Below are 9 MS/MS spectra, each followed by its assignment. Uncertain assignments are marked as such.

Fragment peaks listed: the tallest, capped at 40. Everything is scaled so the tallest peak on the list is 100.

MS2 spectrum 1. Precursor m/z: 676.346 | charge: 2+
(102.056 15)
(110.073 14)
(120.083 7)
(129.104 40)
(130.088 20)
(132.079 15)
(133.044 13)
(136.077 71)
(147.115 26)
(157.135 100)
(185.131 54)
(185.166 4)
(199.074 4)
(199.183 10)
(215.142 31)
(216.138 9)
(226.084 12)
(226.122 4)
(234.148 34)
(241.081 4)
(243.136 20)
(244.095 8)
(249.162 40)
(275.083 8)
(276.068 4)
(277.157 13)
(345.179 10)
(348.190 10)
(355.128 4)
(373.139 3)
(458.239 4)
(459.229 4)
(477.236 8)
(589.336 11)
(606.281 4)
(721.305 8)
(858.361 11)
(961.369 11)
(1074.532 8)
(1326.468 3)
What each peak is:
- y1+, 147.115
- y2+, 234.148
- y3+, 348.190
- y5+, 589.336
- b2+, 277.157
- y1-H2O+, 129.104
- y1-NH3+, 130.088
- y2-H2O+, 216.138
- y4-H2O+, 458.239
- y4-NH3+, 459.229
- a2+, 249.162
- internal-EEN-H2O, 355.128
- internal-EEN, 373.139
- imm. E, 102.056
- imm. Y, 136.077
Sequences that fit:
1. YLEENILQNSK at M+1 (prob. 65%)
2. YLEEN[Deamidated]ILQNSK (prob. 25%)

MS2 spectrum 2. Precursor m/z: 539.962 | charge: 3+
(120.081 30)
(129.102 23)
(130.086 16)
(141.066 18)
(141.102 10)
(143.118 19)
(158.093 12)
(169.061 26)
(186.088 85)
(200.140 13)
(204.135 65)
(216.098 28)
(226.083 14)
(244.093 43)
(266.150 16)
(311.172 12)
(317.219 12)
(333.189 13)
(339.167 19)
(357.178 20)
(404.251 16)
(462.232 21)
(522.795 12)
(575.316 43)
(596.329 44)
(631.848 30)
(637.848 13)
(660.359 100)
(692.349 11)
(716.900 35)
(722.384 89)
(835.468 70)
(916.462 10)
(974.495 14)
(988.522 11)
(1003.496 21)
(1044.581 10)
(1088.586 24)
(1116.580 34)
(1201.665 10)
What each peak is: no ion series assigned
Sequences that fit: unidentified

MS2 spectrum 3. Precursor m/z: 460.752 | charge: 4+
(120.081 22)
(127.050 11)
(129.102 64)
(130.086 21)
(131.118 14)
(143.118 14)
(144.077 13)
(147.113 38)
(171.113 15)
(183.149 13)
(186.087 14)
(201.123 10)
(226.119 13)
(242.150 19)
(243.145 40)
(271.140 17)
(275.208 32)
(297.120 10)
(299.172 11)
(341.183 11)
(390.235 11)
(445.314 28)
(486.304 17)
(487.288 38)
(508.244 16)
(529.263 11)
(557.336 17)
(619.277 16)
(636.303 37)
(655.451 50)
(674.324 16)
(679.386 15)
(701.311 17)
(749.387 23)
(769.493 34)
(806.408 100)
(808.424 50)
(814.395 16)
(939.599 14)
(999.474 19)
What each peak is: no ion series assigned
Sequences that fit: no peptide assigned

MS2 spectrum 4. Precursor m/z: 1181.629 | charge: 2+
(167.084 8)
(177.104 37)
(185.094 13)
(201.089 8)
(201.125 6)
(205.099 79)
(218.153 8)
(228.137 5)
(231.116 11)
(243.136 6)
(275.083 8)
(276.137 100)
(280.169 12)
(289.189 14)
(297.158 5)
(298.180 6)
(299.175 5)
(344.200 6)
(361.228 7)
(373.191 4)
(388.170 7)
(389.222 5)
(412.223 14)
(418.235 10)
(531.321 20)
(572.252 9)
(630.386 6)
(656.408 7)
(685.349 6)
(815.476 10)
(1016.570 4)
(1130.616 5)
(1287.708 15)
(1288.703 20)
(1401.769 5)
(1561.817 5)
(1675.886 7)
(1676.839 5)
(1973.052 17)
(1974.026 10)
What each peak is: no ion series assigned
Sequences that fit: unassigned

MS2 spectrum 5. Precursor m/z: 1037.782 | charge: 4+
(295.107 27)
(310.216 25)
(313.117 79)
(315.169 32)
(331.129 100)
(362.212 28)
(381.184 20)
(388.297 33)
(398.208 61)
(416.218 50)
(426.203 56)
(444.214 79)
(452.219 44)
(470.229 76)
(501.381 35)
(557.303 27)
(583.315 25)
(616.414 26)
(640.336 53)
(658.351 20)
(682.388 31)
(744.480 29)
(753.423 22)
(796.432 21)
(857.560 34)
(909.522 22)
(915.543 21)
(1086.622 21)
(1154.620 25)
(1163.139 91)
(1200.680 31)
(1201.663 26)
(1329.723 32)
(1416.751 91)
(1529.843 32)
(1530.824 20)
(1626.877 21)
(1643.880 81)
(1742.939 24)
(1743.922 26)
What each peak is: no ion series assigned
Sequences that fit: unassigned

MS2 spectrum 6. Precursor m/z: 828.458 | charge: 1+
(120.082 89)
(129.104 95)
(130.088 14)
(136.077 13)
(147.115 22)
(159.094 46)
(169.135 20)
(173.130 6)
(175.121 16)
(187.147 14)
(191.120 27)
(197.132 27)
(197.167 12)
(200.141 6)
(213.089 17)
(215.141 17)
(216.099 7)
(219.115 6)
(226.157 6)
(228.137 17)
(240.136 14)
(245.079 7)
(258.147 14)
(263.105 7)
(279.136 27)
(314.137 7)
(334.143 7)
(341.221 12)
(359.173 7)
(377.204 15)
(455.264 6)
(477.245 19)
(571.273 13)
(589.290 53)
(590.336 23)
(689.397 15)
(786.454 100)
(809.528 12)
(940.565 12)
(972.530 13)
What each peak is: no ion series assigned
Sequences that fit: unidentified

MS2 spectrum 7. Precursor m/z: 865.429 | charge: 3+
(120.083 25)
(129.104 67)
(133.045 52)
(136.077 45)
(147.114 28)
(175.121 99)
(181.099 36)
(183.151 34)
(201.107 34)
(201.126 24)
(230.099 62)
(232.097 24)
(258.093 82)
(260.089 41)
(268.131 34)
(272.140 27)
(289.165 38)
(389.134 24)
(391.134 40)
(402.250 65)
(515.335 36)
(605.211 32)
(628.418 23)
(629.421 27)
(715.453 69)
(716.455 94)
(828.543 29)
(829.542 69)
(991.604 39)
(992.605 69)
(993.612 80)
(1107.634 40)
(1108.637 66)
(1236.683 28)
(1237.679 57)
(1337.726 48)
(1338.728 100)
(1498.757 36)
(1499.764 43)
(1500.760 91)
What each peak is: no ion series assigned
Sequences that fit: unidentified

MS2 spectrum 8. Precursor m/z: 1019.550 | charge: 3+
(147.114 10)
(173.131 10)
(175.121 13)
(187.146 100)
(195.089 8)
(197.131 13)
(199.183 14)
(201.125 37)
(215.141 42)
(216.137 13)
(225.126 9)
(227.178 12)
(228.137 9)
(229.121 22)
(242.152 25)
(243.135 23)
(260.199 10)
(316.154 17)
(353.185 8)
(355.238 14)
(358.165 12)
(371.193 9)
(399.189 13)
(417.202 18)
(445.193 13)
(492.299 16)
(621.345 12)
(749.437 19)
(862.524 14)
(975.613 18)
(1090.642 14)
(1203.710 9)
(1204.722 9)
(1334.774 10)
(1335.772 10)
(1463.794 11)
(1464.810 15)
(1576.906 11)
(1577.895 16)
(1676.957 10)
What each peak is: no ion series assigned
Sequences that fit: no confident match

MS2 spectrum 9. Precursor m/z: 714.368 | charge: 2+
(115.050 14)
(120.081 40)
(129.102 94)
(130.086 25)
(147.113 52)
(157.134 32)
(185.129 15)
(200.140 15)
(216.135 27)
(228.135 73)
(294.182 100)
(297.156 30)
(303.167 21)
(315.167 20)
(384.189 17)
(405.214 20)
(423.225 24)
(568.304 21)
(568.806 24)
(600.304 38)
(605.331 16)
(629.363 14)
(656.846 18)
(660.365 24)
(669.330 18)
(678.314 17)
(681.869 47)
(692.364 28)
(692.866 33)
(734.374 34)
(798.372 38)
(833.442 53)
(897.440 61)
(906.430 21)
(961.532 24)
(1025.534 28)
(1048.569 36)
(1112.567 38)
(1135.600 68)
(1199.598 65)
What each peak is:
- y1+, 147.113
- y2+, 294.182
- y3+, 423.225
- y5+, 669.330
- y6+, 798.372
- y7+, 897.440
- y8+, 1025.534
- y9+, 1112.567
- y10+, 1199.598
- y10++, 600.304
- y11++, 656.846
- y1-H2O+, 129.102
- y1-NH3+, 130.086
- y3-H2O+, 405.214
- y5-CH4SO+, 605.331
- y6-CH4SO+, 734.374
- y7-CH4SO+, 833.442
- y8-CH4SO+, 961.532
- y9-CH4SO+, 1048.569
- y10-CH4SO+, 1135.600
- y10-CH4SO++, 568.304
- internal-SK, 216.135
- internal-SSK, 303.167
- imm. F, 120.081
- y10-CH4SO++ iso1, 568.806
Sequences that fit:
1. [Acetyl]-AISSKVEM[Oxidation]VEFK at M+2 (prob. 90%)
Formula: C63H104N14O21S
Cleavages seen: 10 of 11
Residues whose order the peaks leave open: M8-V9

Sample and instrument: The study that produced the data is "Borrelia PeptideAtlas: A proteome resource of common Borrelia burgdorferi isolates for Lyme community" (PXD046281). Biological source: Borreliella burgdorferi. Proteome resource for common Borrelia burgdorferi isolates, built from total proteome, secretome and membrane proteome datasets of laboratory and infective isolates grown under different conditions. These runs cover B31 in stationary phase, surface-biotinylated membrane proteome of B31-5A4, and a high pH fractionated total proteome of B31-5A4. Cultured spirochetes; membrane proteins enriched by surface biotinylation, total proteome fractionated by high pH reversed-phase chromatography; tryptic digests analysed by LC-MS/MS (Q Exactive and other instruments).